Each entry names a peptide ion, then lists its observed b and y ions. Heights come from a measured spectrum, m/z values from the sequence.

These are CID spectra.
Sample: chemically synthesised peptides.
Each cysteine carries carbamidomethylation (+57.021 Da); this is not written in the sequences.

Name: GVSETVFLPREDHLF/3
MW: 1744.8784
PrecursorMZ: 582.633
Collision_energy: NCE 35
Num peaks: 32
166.0863 1 y1
208.6183 1 y3(2+)
244.1292 1 b3
266.1317 1 y4(2+)
279.1703 1 y2
373.1718 1 b4
408.7036 1 y6(2+)
416.2292 1 y3
457.2299 6 y7(2+)
474.2195 2 b5
513.7720 8 y8(2+)
543.8007 2 b10(2+)
573.2878 14 b6
587.3062 1 y9(2+)
608.3220 1 b11(2+)
636.8404 6 y10(2+)
660.2988 1 y5
665.8355 1 b12(2+)
687.3643 21 y11(2+)
720.3563 2 b7
734.3650 1 b13(2+)
751.8856 6 y12(2+)
790.9070 4 b14(2+)
795.4016 100 y13(2+)
816.3999 1 y6
833.4404 1 b8
913.4526 1 y7
930.4931 1 b9
1026.5367 1 y8
1086.5942 1 b10
1173.6051 1 y9
1373.7212 1 y11

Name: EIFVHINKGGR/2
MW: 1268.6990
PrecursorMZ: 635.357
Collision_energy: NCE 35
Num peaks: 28
232.1404 1 y2
243.1339 4 b2
266.1535 1 y5(2+)
289.1619 3 y3
322.6956 1 y6(2+)
370.2105 1 b6(2+)
390.2024 8 b3
391.2250 16 y7(2+)
417.2568 5 y4
427.2320 1 b7(2+)
440.7592 8 y8(2+)
489.2708 3 b4
491.2794 7 b8(2+)
514.2934 35 y9(2+)
531.2997 22 y5
548.3009 5 b10(2+)
570.8354 14 y10(2+)
626.3297 100 b5
644.3839 18 y6
739.4138 7 b6
781.4427 40 y7
853.4567 3 b7
880.5112 10 y8
981.5516 3 b8
1027.5796 5 y9
1038.5731 1 b9
1095.5946 1 b10
1140.6637 1 y10

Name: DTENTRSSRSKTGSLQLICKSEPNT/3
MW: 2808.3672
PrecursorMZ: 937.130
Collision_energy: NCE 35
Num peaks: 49
331.1612 10 y3
346.1245 1 b3
418.1844 1 y7(2+)
446.1938 1 b8(2+)
460.1674 1 b4
460.2038 1 y4
474.7264 1 y8(2+)
524.2443 2 b9(2+)
531.2684 1 y9(2+)
561.2151 1 b5
631.8078 3 b11(2+)
675.3308 6 y6
682.3317 2 b12(2+)
695.3558 2 y12(2+)
710.8424 2 b13(2+)
717.3162 3 b6
754.3584 1 b14(2+)
774.3903 3 y14(2+)
804.3483 3 b7
810.9005 6 b15(2+)
835.3615 14 y7
838.4378 4 y15(2+)
891.3802 4 b8
948.4455 1 y8
960.0044 1 y17(2+)
988.0138 32 b18(2+)
1003.5204 1 y18(2+)
1047.0364 2 y19(2+)
1047.4813 2 b9
1061.5295 2 y9
1068.0292 9 b19(2+)
1132.0765 30 b20(2+)
1134.5134 2 b10
1175.5927 3 b21(2+)
1175.6108 3 y21(2+)
1189.5881 4 y10
1232.6323 12 y22(2+)
1240.1139 100 b22(2+)
1262.6084 1 b11
1297.1536 1 y23(2+)
1345.6617 3 b24(2+)
1363.6560 1 b12
1389.7042 1 y12
1420.6775 1 b13
1446.7257 1 y13
1547.7734 1 y14
1675.8684 1 y15
1748.8522 1 b16
1762.9004 1 y16